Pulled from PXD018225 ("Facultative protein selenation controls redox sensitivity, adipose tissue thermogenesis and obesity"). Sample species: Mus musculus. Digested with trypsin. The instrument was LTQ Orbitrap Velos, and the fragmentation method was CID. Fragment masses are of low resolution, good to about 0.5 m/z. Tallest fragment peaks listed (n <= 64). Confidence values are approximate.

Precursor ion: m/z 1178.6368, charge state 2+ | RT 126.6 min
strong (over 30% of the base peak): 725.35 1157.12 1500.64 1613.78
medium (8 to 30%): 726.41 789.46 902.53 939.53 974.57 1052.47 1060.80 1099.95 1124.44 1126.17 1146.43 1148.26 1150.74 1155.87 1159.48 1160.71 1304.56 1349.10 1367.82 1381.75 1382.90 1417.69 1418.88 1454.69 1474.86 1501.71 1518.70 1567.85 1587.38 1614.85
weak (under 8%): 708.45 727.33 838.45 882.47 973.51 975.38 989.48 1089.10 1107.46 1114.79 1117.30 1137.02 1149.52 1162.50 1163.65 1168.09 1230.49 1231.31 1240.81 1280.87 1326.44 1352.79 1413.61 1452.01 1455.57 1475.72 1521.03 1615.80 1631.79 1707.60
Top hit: (+229.16)-DLTTELSWELTIPPEVQR
Match confidence: 90%
Elemental formula: C103[13C]4H171N24[15N]O34
Mass error: +2.8 ppm
Share of listed intensity explained: 51%
Bond coverage: 7 of 17
Species: Mus musculus
Precursor neutral mass: 2355.259 Da
Order not shown by the fragments: D1-E5, W8-E9, P13-R18
What each peak is:
ion	m/z
y6	725.35
y7	838.45
y8	939.53
y9	1052.47
y11	1367.82
y12	1454.69
y13	1567.85
b5	789.46
b6	902.53
b7	989.48
b9	1304.56
b10	1417.69
b11	1518.70
b12	1631.79
y6-NH3	708.45
y10-H2O	1163.65
b11-H2O	1500.64
b12-H2O	1613.78
y6 M+1	726.41
b10 M+1	1418.88
y12 M+1	1455.57
b11-H2O M+1	1501.71
b12-H2O M+1	1614.85